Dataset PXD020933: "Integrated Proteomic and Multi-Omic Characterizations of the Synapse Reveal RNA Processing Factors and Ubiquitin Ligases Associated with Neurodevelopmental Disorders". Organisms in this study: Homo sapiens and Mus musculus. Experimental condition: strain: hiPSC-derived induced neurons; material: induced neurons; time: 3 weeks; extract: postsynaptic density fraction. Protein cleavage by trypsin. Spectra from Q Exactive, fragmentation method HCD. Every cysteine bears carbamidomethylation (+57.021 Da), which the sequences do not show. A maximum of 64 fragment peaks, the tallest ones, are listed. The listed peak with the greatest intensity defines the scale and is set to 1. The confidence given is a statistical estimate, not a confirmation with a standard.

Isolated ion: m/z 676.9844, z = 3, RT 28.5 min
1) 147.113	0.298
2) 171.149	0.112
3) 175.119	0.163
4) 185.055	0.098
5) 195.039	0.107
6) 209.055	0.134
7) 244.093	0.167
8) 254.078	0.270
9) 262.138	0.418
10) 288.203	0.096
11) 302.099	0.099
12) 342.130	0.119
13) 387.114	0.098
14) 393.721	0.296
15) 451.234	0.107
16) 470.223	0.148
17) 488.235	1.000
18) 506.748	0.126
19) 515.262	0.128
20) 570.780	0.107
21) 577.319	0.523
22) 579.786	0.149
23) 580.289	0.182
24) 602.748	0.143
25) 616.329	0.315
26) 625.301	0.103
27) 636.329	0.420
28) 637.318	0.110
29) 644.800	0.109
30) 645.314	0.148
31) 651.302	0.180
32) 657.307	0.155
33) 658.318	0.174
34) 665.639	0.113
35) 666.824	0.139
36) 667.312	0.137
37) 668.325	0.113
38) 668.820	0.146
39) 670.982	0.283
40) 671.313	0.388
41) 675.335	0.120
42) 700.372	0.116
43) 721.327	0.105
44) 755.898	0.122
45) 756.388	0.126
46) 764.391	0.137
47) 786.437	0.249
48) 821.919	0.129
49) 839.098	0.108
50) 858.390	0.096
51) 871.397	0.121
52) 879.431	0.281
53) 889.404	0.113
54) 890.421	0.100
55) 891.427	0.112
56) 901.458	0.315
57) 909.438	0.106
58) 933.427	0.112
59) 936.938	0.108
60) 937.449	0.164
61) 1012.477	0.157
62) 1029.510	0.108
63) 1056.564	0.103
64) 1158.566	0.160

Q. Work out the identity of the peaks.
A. 488.235 is y4+, 636.329 is y11++, 262.138 is y2+, 671.313 is parent-NH3+++, 901.458 is y8+, 616.329 is y5+, 147.113 is y1+, 393.721 is y7++, 670.982 is parent-H2O+++, 879.431 is y15++, 254.078 is b2-H2O+, 786.437 is y7+, 580.289 is y10++ M+1, 244.093 is a2+, 1158.566 is y10+, 1012.477 is y9-NH3+, 579.786 is y10++, 470.223 is y4-H2O+, 764.391 is y13++, 821.919 is y14++, 515.262 is y9++, 506.748 is y9-NH3++, 755.898 is y13-NH3++, 342.130 is PED internal, 700.372 is y12++, 1029.510 is y9+, 936.938 is y16++, 451.234 is y8++, 570.780 is y10-H2O++, 387.114 is b3+

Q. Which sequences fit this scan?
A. {"[Acetyl]-NDDDQKIEQDGIKPEDK": "85%"}

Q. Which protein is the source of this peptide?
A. Neuromodulin (GAP43, P17677, Homo sapiens), residues 14 to 30.

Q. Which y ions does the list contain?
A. y1, y2, y4, y5, y7, y8, y9, y10, y11, y12, y13, y14, y15 and y16.

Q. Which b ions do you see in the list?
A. b3.

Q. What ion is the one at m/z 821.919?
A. m/z: 821.919 | Ion: y14++ | Description: the last 14 residues (DQKIEQDGIKPEDK), charge 2+